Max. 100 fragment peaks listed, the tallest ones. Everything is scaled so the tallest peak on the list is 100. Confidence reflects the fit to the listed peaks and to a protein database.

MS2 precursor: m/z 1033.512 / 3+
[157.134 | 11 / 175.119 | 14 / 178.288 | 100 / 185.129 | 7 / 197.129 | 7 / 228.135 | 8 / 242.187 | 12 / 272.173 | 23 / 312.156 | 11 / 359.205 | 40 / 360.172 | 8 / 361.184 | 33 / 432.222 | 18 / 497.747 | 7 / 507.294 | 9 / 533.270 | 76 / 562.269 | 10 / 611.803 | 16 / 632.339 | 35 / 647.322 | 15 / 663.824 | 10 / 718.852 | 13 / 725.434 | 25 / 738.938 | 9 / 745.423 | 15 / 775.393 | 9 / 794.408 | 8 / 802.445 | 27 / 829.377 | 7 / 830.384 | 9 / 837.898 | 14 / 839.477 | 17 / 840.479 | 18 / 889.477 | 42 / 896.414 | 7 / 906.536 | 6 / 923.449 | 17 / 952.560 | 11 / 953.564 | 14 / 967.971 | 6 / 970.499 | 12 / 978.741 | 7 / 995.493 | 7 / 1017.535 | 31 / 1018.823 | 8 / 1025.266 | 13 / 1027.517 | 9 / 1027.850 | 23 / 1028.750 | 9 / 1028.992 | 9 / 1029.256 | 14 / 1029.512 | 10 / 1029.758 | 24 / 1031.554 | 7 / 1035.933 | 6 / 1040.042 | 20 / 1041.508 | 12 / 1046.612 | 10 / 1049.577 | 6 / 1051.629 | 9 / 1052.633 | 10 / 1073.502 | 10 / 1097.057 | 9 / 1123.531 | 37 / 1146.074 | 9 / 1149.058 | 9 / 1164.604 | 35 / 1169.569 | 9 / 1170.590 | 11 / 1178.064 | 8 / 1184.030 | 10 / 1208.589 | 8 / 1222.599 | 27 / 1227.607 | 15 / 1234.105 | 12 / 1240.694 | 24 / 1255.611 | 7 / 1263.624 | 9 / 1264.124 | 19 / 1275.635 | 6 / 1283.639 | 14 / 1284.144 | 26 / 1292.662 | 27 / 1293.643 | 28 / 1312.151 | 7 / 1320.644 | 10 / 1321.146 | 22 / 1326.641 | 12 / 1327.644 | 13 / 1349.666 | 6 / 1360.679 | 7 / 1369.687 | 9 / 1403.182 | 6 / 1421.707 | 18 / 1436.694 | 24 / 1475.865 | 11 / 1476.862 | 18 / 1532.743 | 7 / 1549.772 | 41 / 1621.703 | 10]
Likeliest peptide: HE(me)IISEAEAEVAE(me)IQEQFQSGLVTAGER
Posterior probability: 0.80
Other contenders: HEIISE(me)AEAEVAE(me)IQEQFQSGLVTAGER - 0.05; none of these - 0.15
From protein: DNA-directed RNA polymerase subunit beta' (rpoC, P0A8T8)
Observed mass: 3097.514 Da
Peak labels (first sequence): 175.119 = y(1)+, 361.184 = y(3)+, 432.222 = y(4)+, 533.270 = y(5)+, 632.339 = y(6)+, 745.423 = y(7)+, 802.445 = y(8)+, 889.477 = y(9)+, 1017.535 = y(10)+, 1164.604 = y(11)+, 1292.662 = y(12)+, 1421.707 = y(13)+, 507.294 = b(4)+, 794.408 = b(7)+, 923.449 = b(8)+, 497.747 = b(9)++, 1123.531 = b(10)+, 562.269 = b(10)++, 1222.599 = b(11)+, 611.803 = b(11)++, 1293.643 = b(12)+, 647.322 = b(12)++, 1436.694 = b(13)+, 718.852 = b(13)++, 1549.772 = b(14)+, 775.393 = b(14)++, 967.971 = b(17)++, 1041.508 = b(18)++, 1149.058 = b(20)++, 1234.105 = b(22)++, 1283.639 = b(23)++, 1369.687 = b(25)++, 1532.743 = y(14)-NH3+, 1275.635 = b(12)-H2O+, 1360.679 = b(25)-H2O++, 1027.517 = precursor-H2O+++, 1027.850 = precursor-NH3+++, 1284.144 = b(23)++ M+1

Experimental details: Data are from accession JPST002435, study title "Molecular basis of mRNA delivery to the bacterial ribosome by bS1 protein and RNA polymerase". The biological source of the sample is Escherichia coli. The digest was prepared with trypsin. Run on Orbitrap Fusion Lumos, fragmented with HCD.